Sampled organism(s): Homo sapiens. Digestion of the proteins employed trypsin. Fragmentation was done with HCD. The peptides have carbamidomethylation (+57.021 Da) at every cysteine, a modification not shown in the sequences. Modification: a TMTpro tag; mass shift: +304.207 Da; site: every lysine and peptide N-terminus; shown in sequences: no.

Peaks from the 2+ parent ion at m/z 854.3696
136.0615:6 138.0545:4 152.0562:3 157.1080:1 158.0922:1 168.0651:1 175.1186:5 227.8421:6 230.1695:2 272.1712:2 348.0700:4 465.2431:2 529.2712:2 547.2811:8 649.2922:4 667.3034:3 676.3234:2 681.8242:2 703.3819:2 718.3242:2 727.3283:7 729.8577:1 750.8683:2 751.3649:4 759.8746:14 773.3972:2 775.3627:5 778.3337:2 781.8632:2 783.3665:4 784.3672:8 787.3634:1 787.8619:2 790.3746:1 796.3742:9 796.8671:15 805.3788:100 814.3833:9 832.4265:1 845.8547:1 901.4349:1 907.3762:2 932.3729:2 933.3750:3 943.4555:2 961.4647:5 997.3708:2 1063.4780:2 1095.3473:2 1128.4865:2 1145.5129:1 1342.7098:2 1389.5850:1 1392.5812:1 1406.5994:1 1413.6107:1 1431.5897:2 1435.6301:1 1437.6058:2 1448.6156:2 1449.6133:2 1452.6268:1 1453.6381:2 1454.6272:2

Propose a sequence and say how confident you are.
CS[Phospho]DEERPSTSR
Est. probability: 0.99

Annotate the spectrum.
m/z 175.1186: y1
m/z 547.2811: y5
m/z 703.3819: y6
m/z 832.4265: y7
m/z 961.4647: y8
m/z 465.2431: b1
m/z 157.1080: y1-18
m/z 158.0922: y1-17
m/z 529.2712: y5-18
m/z 943.4555: y8-18
m/z 1145.5129: y10-98
m/z 649.2922: b3-98
m/z 778.3337: b4-98
m/z 907.3762: b5-98
m/z 1063.4780: b6-98
m/z 1435.6301: b10-98
m/z 718.3242: b10-98^2
m/z 805.3788: precursor-98^2
m/z 845.8547: precursor-17^2

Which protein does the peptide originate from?
F-box only protein 38 (FBXO38, Q6PIJ6), residues 791 to 801.